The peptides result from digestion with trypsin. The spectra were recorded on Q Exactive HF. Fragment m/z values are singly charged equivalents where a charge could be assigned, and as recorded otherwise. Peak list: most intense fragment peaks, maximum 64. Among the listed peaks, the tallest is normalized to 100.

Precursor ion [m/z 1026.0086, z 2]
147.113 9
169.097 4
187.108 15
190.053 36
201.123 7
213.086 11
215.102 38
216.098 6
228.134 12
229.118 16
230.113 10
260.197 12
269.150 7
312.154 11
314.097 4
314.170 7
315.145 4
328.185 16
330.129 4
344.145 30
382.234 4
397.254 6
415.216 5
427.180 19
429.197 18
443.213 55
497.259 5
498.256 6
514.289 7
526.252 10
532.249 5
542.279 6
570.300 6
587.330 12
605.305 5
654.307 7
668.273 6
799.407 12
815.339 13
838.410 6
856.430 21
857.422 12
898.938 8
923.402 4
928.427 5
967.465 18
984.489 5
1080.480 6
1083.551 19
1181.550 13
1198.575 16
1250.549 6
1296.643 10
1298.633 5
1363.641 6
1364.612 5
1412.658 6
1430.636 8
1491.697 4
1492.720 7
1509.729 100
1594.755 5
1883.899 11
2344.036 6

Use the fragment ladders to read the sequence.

With m/z 1026.0086 and charge 2+, the precursor has a neutral mass of 2050.003 Da.

y ladder, read from the C-terminal end, beginning with water plus a proton (19.018):
y1 147.113: +128.095 = K
y2 260.197: +113.084 = L/I
y3 397.254: +137.057 = H
y4 587.330: +190.076 = W(+3.99)
y6 799.407: +212.077 = a gap that could be D + P
y7 856.430: +57.023 = G
y8 984.489: +128.059 = Q
y9 1083.551: +99.062 = V
y10 1198.575: +115.024 = D
y12 1412.658: +214.083 = a gap that could be D + V
y13 1509.729: +97.071 = P
MH+ minus the last y ion: 541.28 = a gap, left open

b series, read from the N-terminus, starting from a proton (1.007):
b2 215.102: +214.095 = a gap that could be D + V
b3 328.185: +113.083 = L/I
b4 443.213: +115.028 = D
b5 542.279: +99.066 = V

These singly charged ions give only part of the sequence: [gap 214.095]LDVP[gap 214.083]DVQG[gap 212.077]W[Trp->Kynurenin]HLK. Any L could be I.

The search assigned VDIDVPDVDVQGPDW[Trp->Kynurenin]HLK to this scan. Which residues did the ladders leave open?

214.095 Da is VD, whose residues add up to 214.095.
214.083 Da is DV, whose residues add up to 214.095.
212.077 Da is PD, whose residues add up to 212.080.
The peptide's calculated mass is 2050.001 Da.

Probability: 0.90
Matched peaks:
- 147.113: y1
- 187.108: a2
- 201.123: int(DI-CO)
- 213.086: int(PD)
- 215.102: b2
- 228.134: int(VQ)
- 229.118: int(DI)
- 260.197: y2
- 312.154: int(DVP)
- 314.170: int(VDV)
- 328.185: b3
- 330.129: int(DVD)
- 344.145: int(DID)
- 397.254: y3
- 415.216: a4
- 427.180: int(DVPD)
- 429.197: int(DVDV)
- 443.213: b4
- 514.289: a5
- 526.252: int(PDVDV)
- 542.279: b5
- 570.300: y4-NH3
- 587.330: y4
- 654.307: int(PDVDVQ)
- 799.407: y6
- 838.410: y7-H2O
- 856.430: y7
- 967.465: y8-NH3
- 984.489: y8
- 1083.551: y9
- 1181.550: y10-NH3
- 1198.575: y10
- 1412.658: y12
- 1492.720: y13-NH3
- 1509.729: y13